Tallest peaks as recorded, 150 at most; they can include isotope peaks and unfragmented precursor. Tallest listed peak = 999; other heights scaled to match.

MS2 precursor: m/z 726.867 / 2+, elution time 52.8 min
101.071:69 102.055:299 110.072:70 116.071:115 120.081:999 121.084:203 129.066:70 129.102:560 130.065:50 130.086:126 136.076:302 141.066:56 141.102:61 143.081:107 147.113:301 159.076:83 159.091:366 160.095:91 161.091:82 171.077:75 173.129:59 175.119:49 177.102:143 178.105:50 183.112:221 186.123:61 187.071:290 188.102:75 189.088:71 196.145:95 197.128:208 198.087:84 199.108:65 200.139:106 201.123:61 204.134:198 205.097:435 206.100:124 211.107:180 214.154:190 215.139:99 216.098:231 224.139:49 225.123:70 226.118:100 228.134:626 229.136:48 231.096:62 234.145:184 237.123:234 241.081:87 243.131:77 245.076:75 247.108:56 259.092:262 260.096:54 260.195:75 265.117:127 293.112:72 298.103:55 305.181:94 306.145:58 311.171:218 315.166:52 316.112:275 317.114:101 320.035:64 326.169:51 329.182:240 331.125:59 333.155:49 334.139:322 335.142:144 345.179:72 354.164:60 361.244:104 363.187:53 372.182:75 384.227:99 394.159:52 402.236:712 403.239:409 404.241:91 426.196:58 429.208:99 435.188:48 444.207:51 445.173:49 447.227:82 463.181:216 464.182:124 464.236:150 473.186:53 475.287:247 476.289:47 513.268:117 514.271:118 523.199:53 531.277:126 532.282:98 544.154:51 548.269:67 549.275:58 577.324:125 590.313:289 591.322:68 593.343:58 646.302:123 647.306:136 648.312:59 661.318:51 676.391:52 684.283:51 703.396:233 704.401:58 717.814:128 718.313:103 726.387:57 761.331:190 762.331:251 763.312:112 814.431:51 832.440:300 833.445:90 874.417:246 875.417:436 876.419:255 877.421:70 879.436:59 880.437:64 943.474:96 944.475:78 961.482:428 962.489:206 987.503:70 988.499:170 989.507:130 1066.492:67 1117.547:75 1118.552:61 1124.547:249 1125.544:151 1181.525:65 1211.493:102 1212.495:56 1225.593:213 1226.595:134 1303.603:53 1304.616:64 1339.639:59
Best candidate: INTYEEIDNTLK (0.99)
Modified residues: none | Chemical formula: C63H101N15O24 | Intensity explained: 30% | Measured neutral mass: 1451.719 Da
Fragment matches:
228.134 b_2
129.102 y_1-H2O
961.482 y_8
136.076 Imm-Y
147.113 y_1
832.440 y_7
102.055 Imm-E
590.313 y_5
1124.547 y_9
475.287 y_4
329.182 b_3
703.396 y_6
311.171 b_3-H2O
1225.593 y_10
962.489 y_8 isotope
211.107 b_2-NH3
1125.544 y_9 isotope
1226.595 y_10 isotope
130.086 y_1-NH3
200.139 a_2
361.244 y_3
943.474 y_8-H2O
833.445 y_7 isotope
944.475 y_8-H2O isotope
260.195 y_2
331.125 internal DNT
1339.639 y_11
704.401 y_6 isotope
523.199 internal TYEE
394.159 internal TYE
661.318 y_11-H2O 2+
444.207 internal IDNT
814.431 y_7-H2O
229.136 b_2 isotope
476.289 y_4 isotope

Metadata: The sample was taken from Drosophila melanogaster. Protein digestion was performed with trypsin. Instrument used: Q Exactive. Fragmentation used: HCD.